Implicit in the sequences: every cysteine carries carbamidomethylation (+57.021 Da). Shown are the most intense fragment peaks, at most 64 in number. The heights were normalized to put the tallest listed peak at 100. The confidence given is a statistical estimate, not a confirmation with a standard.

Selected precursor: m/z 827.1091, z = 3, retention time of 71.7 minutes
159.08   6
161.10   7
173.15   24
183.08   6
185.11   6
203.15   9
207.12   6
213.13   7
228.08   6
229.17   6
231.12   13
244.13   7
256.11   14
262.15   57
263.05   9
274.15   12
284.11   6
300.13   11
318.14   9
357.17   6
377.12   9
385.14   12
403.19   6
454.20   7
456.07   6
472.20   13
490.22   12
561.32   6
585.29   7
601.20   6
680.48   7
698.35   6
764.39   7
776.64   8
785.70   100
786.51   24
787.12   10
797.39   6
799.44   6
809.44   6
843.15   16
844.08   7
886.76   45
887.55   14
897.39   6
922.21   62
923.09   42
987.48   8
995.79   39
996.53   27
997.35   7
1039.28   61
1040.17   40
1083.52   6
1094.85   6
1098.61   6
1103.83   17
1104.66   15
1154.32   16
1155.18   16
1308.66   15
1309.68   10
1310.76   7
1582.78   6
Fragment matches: no assignments
Likeliest peptide: unassigned
Precursor neutral mass: 2478.305 Da

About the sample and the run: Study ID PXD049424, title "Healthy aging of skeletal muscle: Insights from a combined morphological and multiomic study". Source species: Homo sapiens. The sample: material: skeletal muscle biopsy; clinical group: healthy (no neuromuscular disorder); extract: whole tissue protein lysate, tryptic digest. The protease here was trypsin. Tandem mass spectra were obtained on Orbitrap Fusion Lumos by means of HCD fragmentation. Fragment tolerance: 0.5 m/z.